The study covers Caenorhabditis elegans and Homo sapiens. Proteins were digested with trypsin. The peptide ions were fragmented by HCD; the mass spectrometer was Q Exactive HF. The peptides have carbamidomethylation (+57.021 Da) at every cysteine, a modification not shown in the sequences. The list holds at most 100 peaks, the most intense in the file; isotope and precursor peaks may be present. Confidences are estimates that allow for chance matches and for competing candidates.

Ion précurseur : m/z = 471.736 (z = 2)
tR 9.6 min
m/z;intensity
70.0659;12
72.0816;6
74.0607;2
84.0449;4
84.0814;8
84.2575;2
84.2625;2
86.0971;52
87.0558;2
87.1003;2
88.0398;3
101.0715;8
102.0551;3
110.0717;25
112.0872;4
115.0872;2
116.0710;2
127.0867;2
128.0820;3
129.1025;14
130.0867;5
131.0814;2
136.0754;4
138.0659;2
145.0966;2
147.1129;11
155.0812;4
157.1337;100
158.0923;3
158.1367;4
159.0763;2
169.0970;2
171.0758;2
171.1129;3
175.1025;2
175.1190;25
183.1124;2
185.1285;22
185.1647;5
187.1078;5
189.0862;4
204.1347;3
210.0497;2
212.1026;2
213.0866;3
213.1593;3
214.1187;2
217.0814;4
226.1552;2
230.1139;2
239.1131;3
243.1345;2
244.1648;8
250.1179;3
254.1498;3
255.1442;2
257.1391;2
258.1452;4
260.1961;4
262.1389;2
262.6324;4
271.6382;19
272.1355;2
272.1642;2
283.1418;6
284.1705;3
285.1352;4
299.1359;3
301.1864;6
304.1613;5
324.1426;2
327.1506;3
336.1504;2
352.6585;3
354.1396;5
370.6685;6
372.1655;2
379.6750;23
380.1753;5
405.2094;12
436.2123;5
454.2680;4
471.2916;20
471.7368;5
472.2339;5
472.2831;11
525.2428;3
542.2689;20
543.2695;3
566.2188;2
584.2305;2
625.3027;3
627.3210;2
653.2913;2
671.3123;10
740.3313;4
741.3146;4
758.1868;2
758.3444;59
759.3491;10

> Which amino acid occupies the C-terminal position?
Arginine (R)

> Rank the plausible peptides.
AISEHTER
Reliability: 0.99

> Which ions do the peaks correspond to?
y1 175.1190, y2 304.1613, y3 405.2094, y4 542.2689, y4^2 271.6382, y5 671.3123, y6 758.3444, y6^2 379.6750, y7^2 436.2123, b2 185.1285, b3 272.1642, y1-NH3 158.0923, y4-NH3 525.2428, y4-H2O^2 262.6324, y5-H2O^2 327.1506, y6-H2O 740.3313, y6-NH3 741.3146, y6-H2O^2 370.6685, b3-H2O 254.1498, a2 157.1337, a3 244.1648, precursor^2 471.7368, int. SE-CO 189.0862, int. SE 217.0814, int. HT 239.1131, int. SEH 354.1396, imm(T) 74.0607, imm(E-H2O) 84.0449, imm(L/I) 86.0971, imm(E) 102.0551, imm(H) 110.0717, imm(R-NH3) 112.0872, imm(L/I) M+1 87.1003, a2 M+1 158.1367, y6^2 M+1 380.1753, precursor^2 M+1 472.2339, y4 M+1 543.2695, y6 M+1 759.3491

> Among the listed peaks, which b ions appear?
b2 and b3.

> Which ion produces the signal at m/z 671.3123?
The peak at m/z 671.3123 is y5: the last 5 residues (EHTER), charge 1+.

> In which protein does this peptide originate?
DNA replication licensing factor mcm-6 (mcm-6, P34647, Caenorhabditis elegans), residues 559 to 566.